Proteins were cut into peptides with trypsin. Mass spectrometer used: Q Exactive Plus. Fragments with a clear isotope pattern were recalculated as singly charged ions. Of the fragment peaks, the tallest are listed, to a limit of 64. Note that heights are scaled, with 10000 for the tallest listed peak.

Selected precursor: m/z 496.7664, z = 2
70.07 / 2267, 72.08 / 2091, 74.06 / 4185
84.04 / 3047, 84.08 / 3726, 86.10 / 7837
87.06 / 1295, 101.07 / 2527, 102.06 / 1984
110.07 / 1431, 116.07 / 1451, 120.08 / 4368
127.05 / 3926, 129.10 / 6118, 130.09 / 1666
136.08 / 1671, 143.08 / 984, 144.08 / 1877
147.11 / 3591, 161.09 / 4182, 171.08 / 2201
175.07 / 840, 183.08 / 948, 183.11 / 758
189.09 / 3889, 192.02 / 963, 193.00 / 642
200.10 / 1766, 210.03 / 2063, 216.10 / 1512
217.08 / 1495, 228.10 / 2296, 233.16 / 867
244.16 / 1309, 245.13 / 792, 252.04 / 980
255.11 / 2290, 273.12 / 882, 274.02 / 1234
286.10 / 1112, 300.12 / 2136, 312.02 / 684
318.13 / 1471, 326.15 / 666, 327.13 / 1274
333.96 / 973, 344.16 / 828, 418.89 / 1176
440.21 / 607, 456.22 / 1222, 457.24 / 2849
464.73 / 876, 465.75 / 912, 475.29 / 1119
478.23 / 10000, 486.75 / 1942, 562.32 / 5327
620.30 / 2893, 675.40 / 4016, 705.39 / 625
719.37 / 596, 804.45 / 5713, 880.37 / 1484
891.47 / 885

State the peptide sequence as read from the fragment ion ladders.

The neutral mass of the precursor (m/z 496.7664, 2+) is 991.518 Da.

y ladder, starting at 19.018 for water plus a proton, read from the C-terminus:
y1 147.11: +128.09 = K
y(n) 475.29: +328.18 = unidentified residues
y(n) 562.32: +87.03 = S
y(n) 675.40: +113.08 = L/I
y(n) 804.45: +129.05 = E
y(n) 891.47: +87.02 = S
Spacing between the final y ion and MH+: 101.06 = T

b ladder (N-terminus first), start = proton (1.007):
b2 189.09: +188.08 = a gap consistent with S + T
b3 318.13: +129.04 = E

Reading, N- to C-terminus: TSELS{328.18}K (unresolved stretches are given as masses). L stands for leucine or isoleucine, which have the same mass.

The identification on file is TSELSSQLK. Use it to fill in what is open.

328.18 Da is SQL, whose residues add up to 328.175.
The whole peptide comes to 991.519 Da, against 991.518 measured.

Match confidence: secure
Matched peaks: immonium L/I (86.10), y1-H2O (129.10), y7 (804.45), y5 (562.32), a1 (74.06), a2 (161.09), y6 (675.40), b2 (189.09), immonium K-NH3 (84.08), y1 (147.11), immonium E-H2O (84.04), immonium Q (101.07), b2-H2O (171.08), b3-H2O (300.12), immonium E (102.06), y1-NH3 (130.09), b3 (318.13), y4 (475.29), y8 (891.47)